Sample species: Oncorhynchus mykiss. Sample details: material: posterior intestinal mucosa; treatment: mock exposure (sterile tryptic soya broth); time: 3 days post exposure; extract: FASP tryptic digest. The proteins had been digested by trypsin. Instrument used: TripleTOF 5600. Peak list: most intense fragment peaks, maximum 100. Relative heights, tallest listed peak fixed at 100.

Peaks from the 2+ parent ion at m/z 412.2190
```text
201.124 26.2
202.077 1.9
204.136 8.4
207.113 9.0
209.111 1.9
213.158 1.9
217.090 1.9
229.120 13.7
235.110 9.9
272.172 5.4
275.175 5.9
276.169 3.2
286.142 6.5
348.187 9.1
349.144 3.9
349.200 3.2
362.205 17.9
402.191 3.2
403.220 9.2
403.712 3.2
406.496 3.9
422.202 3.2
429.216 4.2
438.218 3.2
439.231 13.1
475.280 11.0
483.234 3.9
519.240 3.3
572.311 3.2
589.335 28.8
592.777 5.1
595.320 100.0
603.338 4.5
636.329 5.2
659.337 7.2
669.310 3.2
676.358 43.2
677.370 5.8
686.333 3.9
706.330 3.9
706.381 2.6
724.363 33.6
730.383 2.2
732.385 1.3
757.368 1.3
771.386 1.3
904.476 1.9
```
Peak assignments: [(204.14, "y2"), (207.11, "a2"), (235.11, "b2"), (275.18, "y3"), (349.14, "b3"), (362.21, "y4"), (403.22, "precursor-H2O^2"), (403.71, "precursor-NH3^2"), (475.28, "y5"), (572.31, "y6-NH3"), (589.34, "y6"), (659.34, "y7-NH3"), (676.36, "y7")]
Plausible peptides:
1. FSNISAGK (confidence 0.99)
Modifications: none; Monoisotopic mass: 822.4236 Da; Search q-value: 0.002; Observed mass: 822.423 Da
Likely interfering peptide: VEGVYTR [z=2] - b2 229.12, y2 276.17, b3 286.14, y3 439.23, y5 595.32, y6 724.36